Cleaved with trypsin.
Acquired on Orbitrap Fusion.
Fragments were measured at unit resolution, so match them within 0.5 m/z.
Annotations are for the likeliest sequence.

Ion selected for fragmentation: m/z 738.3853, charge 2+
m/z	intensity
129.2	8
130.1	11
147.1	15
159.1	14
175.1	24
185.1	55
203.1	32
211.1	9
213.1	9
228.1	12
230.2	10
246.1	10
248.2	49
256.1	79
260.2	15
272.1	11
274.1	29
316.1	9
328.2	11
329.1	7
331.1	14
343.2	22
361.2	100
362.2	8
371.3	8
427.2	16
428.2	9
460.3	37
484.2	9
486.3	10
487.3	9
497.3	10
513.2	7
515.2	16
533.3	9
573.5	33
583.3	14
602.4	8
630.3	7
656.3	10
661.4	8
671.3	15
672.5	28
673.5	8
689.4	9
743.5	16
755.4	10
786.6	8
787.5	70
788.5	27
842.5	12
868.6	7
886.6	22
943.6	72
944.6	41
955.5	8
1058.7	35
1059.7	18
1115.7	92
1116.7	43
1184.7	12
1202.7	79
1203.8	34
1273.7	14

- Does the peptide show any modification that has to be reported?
  No, there is none to report.

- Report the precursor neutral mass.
  M = (m/z − 1.00728) × 2 = 1474.756 Da.

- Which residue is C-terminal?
  That is lysine (K).

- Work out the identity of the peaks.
  y1 +K 147.1 | y2 +T 248.2 | y4 +VI 460.3 | y5 +L 573.5 | y6 +V 672.5 | y7 +D 787.5 | y8 +V 886.6 | y9 +G 943.6 | y10 +D 1058.7 | y11 +G 1115.7 | y12 +S 1202.7 | y13 +A 1273.7 | b2 +DS 203.1 | b3 +A 274.1 | b6 +SGD 533.3 | b8 +GV 689.4 | y1-H2O 129.2 | y1-NH3 130.1 | y2-H2O 230.2 | y8-H2O 868.6 | y12-H2O 1184.7 | b2-H2O 185.1 | b3-H2O 256.1 | b4-H2O 343.2 | b6-H2O 515.2 | b8-H2O 671.3 | a2 175.1 | a3 246.1 | a8 661.4 | y3 or b4 361.2 | y6 isotope 673.5 | y7 isotope 788.5 | y9 isotope 944.6 | y10 isotope 1059.7 | y11 isotope 1116.7 | y12 isotope 1203.8

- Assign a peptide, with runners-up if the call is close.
  #1 DSASGDGVDVLVITK	0.99

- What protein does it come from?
  Proteasome subunit beta 1 (psmB1, A9A4A1), residues 173 to 187.

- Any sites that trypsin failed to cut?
  None were missed.

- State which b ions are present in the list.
  b2, b3, b6 and b8.